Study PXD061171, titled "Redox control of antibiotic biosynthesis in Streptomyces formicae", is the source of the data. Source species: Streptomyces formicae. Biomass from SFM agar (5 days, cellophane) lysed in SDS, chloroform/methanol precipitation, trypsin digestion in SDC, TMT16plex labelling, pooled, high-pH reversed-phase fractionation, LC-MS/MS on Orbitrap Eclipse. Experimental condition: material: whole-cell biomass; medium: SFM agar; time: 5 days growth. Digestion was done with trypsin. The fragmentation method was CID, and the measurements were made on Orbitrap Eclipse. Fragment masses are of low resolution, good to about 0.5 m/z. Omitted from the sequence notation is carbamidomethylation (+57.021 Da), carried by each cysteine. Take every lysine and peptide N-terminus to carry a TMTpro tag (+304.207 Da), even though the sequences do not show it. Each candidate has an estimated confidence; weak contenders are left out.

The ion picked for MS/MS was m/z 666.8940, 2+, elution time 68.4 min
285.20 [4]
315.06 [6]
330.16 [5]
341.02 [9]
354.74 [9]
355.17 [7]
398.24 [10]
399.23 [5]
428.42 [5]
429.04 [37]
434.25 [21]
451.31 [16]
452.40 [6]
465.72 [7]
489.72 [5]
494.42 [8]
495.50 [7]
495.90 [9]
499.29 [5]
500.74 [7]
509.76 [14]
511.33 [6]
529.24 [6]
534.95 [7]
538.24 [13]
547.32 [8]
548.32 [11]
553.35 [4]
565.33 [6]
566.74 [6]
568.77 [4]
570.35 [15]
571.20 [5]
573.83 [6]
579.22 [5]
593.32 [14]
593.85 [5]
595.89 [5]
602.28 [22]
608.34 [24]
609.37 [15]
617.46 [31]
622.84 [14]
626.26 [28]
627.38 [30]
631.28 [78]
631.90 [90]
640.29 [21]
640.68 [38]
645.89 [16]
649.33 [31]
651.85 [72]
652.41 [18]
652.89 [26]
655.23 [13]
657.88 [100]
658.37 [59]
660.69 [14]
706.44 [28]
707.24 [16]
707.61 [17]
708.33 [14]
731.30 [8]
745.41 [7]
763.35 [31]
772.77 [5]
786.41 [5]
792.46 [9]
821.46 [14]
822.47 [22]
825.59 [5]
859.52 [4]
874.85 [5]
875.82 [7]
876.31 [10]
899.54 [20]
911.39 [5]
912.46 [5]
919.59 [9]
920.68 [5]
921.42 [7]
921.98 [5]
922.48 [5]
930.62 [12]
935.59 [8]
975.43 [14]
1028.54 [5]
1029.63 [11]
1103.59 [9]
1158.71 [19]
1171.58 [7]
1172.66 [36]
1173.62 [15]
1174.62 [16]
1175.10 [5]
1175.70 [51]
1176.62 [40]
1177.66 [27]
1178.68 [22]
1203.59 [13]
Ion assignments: 434.25 b1, 529.24 b2-H2O, 547.32 b2, 602.28 y5, 657.88 prec-H2O++, 786.41 y7, 859.52 b5, 899.54 y8, 930.62 b6, 1029.63 b7, 1158.71 b8
Sequence: ELLAQAVER (prob. 90%)
Modifications: only the fixed ones | Monoisotopic mass: 1331.7734 Da | Precursor mass error: +0.1 ppm | Explained intensity: 14% | Cleavages seen: 7 of 8 | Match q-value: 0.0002 | Source protein: DUF2254 domain-containing protein (KY5_6949c, A0A291QKB5) | Residues: 419-427 | Measured neutral mass: 1331.773 Da